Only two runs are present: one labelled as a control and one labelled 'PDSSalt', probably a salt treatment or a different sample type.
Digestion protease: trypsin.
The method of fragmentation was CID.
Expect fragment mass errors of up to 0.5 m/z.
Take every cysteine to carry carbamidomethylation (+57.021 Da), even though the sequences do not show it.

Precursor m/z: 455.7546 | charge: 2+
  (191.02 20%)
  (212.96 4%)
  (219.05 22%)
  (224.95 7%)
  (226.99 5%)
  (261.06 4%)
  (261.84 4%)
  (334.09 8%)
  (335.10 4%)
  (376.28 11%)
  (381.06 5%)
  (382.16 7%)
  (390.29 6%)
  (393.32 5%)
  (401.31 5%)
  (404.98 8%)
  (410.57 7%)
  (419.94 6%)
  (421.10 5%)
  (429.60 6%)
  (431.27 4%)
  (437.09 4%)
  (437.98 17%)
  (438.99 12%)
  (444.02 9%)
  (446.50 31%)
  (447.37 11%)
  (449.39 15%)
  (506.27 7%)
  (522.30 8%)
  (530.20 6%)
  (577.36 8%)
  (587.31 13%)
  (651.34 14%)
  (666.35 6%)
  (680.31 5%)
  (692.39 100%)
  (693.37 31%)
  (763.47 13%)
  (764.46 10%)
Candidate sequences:
#1 FADALFVK | 99%
Mods: none | Elemental formula: C45H67N9O11 | Calculated monoisotopic mass: 909.4960 Da | Precursor error: -1.5 ppm | Explained intensity: 55% | Neutral mass: 909.495 Da | Residues whose order the peaks leave open: F6-K8
Identified fragments:
- 191.02: a2
- 219.05: b2
- 334.09: b3
- 376.28: y3-NH3
- 382.16: y7²⁺
- 393.32: y3
- 446.50: parent-H2O²⁺
- 506.27: y4
- 577.36: y5
- 692.39: y6
- 693.37: y6 M+1
- 763.47: y7